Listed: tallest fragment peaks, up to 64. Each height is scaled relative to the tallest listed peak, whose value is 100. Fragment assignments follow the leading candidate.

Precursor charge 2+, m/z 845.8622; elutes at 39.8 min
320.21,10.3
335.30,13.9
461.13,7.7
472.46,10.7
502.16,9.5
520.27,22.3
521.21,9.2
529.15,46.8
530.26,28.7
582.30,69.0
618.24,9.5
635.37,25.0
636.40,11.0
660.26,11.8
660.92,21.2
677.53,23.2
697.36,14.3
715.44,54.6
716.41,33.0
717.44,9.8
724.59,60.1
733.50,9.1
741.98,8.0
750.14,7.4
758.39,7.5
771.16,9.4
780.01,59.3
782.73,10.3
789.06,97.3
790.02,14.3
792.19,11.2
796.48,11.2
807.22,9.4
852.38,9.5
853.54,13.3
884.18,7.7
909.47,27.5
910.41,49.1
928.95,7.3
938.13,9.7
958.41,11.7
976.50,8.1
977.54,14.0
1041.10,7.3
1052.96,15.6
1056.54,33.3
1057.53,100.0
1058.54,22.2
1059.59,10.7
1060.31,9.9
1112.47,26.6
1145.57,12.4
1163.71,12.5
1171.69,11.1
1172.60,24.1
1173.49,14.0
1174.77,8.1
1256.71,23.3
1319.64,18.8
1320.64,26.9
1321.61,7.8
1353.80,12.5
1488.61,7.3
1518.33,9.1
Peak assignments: nothing assigned
Proposed peptide: none found

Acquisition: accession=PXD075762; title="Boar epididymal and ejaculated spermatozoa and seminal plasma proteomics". The sample is from Sus scrofa domesticus. Sample conditions: strain: Pietrain; material: ejaculated spermatozoa; health: mature fertile; fraction: gel band 19; extract: SDS extraction, SDS-PAGE in-gel tryptic digest. Digestion enzyme: trypsin. These are CID spectra acquired on LTQ Orbitrap Velos. Fragment masses are of low resolution, good to about 0.5 m/z.